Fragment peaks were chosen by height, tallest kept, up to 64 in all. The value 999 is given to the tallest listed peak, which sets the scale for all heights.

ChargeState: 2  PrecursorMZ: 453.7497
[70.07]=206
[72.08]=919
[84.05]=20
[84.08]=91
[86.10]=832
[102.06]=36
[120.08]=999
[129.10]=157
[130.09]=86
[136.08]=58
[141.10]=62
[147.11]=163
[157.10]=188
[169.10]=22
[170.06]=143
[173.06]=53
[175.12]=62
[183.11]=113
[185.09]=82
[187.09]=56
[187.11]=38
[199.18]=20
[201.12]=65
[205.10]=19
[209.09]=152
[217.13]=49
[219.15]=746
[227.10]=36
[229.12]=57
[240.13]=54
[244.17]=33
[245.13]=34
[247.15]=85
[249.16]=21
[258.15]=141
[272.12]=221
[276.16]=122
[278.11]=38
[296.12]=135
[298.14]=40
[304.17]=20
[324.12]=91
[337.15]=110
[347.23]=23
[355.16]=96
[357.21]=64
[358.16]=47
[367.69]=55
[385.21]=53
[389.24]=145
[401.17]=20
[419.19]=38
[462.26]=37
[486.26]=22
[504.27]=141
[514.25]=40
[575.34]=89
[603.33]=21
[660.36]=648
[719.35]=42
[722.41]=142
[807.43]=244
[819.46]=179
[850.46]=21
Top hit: VFGVDLEK, 99%
Monoisotopic mass: 905.4858 Da; Precursor error: -1.1 ppm; Intensity explained: 72%; Bond coverage: 7 of 7; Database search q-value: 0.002; Residues whose order the peaks leave open: none
Marked peaks:
[70.07]=206 [unknown]
[72.08]=919 [Imm-V]
[84.05]=20 [Imm-E-H2O]
[84.08]=91 [Imm-K-NH3]
[86.10]=832 [Imm-L/I]
[102.06]=36 [Imm-E]
[120.08]=999 [Imm-F]
[129.10]=157 [y1-H2O]
[130.09]=86 [y1-NH3]
[136.08]=58 [unknown]
[141.10]=62 [unknown]
[147.11]=163 [y1]
[157.10]=188 [internal-GV]
[169.10]=22 [unknown]
[170.06]=143 [unknown]
[173.06]=53 [unknown]
[175.12]=62 [unknown]
[183.11]=113 [unknown]
[185.09]=82 [unknown]
[187.09]=56 [unknown]
[187.11]=38 [unknown]
[199.18]=20 [unknown]
[201.12]=65 [internal-DL-CO]
[205.10]=19 [internal-FG]
[209.09]=152 [unknown]
[217.13]=49 [unknown]
[219.15]=746 [a2]
[227.10]=36 [unknown]
[229.12]=57 [internal-DL]
[240.13]=54 [unknown]
[244.17]=33 [unknown]
[245.13]=34 [unknown]
[247.15]=85 [b2]
[249.16]=21 [unknown]
[258.15]=141 [y2-H2O]
[272.12]=221 [internal-GVD]
[276.16]=122 [y2]
[278.11]=38 [unknown]
[296.12]=135 [unknown]
[298.14]=40 [unknown]
[304.17]=20 [b3]
[324.12]=91 [unknown]
[337.15]=110 [unknown]
[347.23]=23 [unknown]
[355.16]=96 [unknown]
[357.21]=64 [unknown]
[358.16]=47 [internal-DLE]
[367.69]=55 [unknown]
[385.21]=53 [internal-GVDL]
[389.24]=145 [y3]
[401.17]=20 [unknown]
[419.19]=38 [internal-FGVD]
[462.26]=37 [unknown]
[486.26]=22 [y4-H2O]
[504.27]=141 [y4]
[514.25]=40 [unknown]
[575.34]=89 [unknown]
[603.33]=21 [y5]
[660.36]=648 [y6]
[719.35]=42 [unknown]
[722.41]=142 [unknown]
[807.43]=244 [y7]
[819.46]=179 [unknown]
[850.46]=21 [unknown]

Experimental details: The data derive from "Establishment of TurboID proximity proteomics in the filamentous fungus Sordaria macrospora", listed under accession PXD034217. In terms of species, the sample is from Sordaria macrospora. The sample: material: mycelium; medium: Sordaria Westergaard's medium with 50 nM biotin and 40 mg/L arginine; time: 4 days growth; treatment: biotin boost 10 µM, 30 min; extract: biotin affinity purification (Strep-Tactin). Proteolysis was carried out with trypsin. The instrument used was Q Exactive HF. Processing: isotope clusters collapsed and converted to charge 1; other peaks left as measured.